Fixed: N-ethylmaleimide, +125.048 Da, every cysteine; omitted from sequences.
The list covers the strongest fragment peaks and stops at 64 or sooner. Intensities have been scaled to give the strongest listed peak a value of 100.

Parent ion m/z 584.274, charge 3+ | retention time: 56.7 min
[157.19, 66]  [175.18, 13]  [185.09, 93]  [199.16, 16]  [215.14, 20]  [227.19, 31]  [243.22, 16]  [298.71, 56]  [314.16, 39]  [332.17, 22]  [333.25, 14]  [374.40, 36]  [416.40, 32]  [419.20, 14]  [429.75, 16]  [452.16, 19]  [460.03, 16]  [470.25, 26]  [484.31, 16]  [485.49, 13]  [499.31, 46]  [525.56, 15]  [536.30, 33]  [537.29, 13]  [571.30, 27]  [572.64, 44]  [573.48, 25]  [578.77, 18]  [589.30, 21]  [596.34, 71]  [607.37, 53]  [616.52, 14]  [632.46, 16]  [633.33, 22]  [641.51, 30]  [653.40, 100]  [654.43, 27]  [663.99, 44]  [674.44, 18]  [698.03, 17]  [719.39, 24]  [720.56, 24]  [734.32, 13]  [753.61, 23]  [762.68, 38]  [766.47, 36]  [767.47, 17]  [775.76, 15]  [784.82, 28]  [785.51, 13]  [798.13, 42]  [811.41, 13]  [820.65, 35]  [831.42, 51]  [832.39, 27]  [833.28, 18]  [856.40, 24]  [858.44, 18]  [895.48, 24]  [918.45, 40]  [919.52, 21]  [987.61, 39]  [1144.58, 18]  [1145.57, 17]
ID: [Delta:H(2)C(2)]-TGFSTSPESPYTHWK
Match probability: 80%
Measured neutral mass: 1749.800 Da
Fragment matches:
- b2, 185.09
- a2, 157.19
- b6, 607.37
- y6, 831.42
- y9 2+, 572.64
- y7, 918.45
- b3-H2O, 314.16
- y6 2+, 416.40
- b12 2+, 641.51
- y6 isotope, 832.39
- y4, 571.30
- y3, 470.25
- b3, 332.17
- b6-H2O, 589.30
- y7 isotope, 919.52
- y9, 1144.58
- y7 2+, 460.03
- b12-H2O 2+, 632.46
- y10 2+, 616.52
- b4, 419.20
- y5, 734.32

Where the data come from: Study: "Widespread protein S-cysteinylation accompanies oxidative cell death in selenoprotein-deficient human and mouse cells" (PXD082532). Organisms in this study: Homo sapiens and Mus musculus. The sample: extract: in-gel tryptic digest. The peptides come from proteins digested with trypsin. Peptides were fragmented with HCD and the spectra were recorded on Orbitrap Fusion Lumos. Fragment masses are of low resolution, good to about 0.5 m/z.